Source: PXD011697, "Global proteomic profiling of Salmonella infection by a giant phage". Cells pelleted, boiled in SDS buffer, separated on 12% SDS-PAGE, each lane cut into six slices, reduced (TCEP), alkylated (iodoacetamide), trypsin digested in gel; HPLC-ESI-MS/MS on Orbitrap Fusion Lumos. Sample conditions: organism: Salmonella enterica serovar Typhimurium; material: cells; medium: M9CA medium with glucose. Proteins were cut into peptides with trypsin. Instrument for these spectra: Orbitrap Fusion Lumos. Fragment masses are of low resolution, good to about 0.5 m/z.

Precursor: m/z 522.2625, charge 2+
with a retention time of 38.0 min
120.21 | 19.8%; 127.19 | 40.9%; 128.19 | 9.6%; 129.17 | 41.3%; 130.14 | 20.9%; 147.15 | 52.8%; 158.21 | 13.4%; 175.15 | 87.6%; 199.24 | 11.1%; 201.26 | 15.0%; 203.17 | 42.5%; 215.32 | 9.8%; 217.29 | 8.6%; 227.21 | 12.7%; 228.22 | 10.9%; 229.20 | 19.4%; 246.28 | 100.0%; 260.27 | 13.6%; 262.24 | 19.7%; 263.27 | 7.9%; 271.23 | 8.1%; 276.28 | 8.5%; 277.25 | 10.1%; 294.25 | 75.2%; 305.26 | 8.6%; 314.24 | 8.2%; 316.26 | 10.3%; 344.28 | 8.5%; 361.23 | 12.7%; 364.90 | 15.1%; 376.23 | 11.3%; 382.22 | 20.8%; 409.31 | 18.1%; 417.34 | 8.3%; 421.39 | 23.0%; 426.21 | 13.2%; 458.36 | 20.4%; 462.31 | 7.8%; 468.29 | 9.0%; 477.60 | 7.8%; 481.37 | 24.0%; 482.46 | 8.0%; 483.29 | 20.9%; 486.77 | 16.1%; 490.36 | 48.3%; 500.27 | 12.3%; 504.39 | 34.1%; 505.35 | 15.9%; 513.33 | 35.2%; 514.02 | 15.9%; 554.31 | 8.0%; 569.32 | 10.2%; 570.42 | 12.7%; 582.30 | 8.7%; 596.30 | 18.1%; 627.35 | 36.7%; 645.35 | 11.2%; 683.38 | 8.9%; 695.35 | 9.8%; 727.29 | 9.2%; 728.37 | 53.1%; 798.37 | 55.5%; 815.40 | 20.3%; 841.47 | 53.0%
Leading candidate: AMLTHEDVK [near certain]
Molecular formula: C44H74N12O15S
Calculated mass: 1042.5117 Da
Precursor error: -1.2 ppm
Intensity explained: 52%
Bond coverage: 8 of 8
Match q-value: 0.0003
Neutral mass: 1042.510 Da
Residues the ladder does not order: none
Matched peaks: 246.28 is y2; 175.15 is a2; 798.37 is b7; 728.37 is y6; 841.47 is y7; 147.15 is y1; 490.36 is y4; 203.17 is b2; 129.17 is y1-H2O; 627.35 is y5; 513.33 is precursor-H2O++; 421.39 is y7++; 229.20 is y2-NH3; 486.77 is y8++; 364.90 is y6++; 361.23 is y3; 316.26 is b3; 683.38 is b6; 417.34 is b4; 314.24 is y5++; 554.31 is b5